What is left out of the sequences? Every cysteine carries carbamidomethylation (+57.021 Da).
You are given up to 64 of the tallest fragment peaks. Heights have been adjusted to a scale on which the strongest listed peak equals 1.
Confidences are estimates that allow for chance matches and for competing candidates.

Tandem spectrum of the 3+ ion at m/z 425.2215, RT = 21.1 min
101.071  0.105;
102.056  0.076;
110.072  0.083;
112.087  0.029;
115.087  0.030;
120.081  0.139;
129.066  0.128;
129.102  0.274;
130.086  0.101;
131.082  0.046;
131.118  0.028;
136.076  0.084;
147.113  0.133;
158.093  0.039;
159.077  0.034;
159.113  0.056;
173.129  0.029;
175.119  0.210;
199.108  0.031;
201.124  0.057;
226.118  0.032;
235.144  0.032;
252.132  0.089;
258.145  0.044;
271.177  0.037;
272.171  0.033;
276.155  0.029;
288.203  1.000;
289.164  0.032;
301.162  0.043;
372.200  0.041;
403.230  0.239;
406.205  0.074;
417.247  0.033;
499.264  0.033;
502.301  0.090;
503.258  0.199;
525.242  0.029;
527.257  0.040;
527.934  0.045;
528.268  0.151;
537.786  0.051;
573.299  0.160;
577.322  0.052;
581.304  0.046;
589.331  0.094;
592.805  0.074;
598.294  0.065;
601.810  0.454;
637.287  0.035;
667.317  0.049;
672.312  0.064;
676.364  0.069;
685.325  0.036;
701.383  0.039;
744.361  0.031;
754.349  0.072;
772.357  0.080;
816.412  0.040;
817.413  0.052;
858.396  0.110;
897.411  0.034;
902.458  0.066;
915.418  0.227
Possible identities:
#1 AGSRPESSVDLR | high, 99%
Formula: C51H88N18O20
Precursor mass error: +0.3 ppm
Share of listed intensity explained: 54%
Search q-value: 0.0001
Organism: Mus musculus
Precursor neutral mass: 1272.643 Da
Stretches of unproven order: S3-R4, P5-E6
Peak annotations:
ion	m/z
y1	175.119
y2	288.203
y3	403.230
y4	502.301
y5	589.331
y6	676.364
y8	902.458
y10^2+	573.299
y11^2+	601.810
b2	129.066
b4	372.200
b6	598.294
b7	685.325
b8	772.357
y1-NH3	158.093
y2-NH3	271.177
y11-H2O^2+	592.805
b7-H2O	667.317
b8-H2O	754.349
a2	101.071
a8	744.361
internal-GSR	301.162
imm. E	102.056
imm. R-NH3	112.087

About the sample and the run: Species of origin: Mus musculus. Recorded for this sample: strain: T. gondii ME49 expressing GFP and luciferase; material: bone marrow-derived dendritic cells; treatment: Toxoplasma gondii infection; time: 2 h post-infection. The protease here was trypsin. Data were collected with HCD fragmentation on Q Exactive HF.